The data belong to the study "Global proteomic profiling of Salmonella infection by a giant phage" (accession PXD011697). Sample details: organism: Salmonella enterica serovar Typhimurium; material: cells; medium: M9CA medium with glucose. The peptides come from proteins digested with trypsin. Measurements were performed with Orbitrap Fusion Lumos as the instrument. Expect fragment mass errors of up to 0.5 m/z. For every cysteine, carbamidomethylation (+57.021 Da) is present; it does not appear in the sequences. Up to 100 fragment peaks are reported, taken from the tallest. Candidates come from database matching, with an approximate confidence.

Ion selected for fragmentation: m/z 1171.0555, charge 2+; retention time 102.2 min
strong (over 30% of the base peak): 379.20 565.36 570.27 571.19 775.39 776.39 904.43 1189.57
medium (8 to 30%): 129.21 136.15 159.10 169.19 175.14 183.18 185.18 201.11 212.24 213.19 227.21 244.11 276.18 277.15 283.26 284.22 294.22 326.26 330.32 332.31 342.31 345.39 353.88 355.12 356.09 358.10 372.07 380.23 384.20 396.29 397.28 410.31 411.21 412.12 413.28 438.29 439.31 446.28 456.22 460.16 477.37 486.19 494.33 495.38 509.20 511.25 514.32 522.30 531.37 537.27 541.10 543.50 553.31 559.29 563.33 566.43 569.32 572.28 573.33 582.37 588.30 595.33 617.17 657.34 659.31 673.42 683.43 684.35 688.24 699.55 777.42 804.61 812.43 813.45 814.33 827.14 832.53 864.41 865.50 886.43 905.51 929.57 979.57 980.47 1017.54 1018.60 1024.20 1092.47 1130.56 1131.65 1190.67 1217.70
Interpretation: QDQTDIEM[Oxidation]FSLLEPIADGFR 0.99
Formula: C102H157N25O36S; Calculated mass: 2340.0944 Da; Precursor mass error: +0.9 ppm; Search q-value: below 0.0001; Residues whose order the peaks leave open: Q1-D2, T4-D5, I6-F9, P14-I15, G18-F19
Fragment annotation: 175.14 = y1, 379.20 = y3, 494.33 = y4, 565.36 = y5, 775.39 = y7, 904.43 = y8, 1017.54 = y9, 1130.56 = y10, 1217.70 = y11, 244.11 = b2, 372.07 = b3, 588.30 = b5, 886.43 = y8-H2O, 355.12 = b3-NH3, 456.22 = b4-NH3, 570.27 = b5-H2O, 571.19 = b5-NH3, 684.35 = b6-NH3, 380.23 = y3 isotope, 566.43 = y5 isotope, 572.28 = b5-NH3 isotope, 776.39 = y7 isotope, 905.51 = y8 isotope, 1018.60 = y9 isotope, 1131.65 = y10 isotope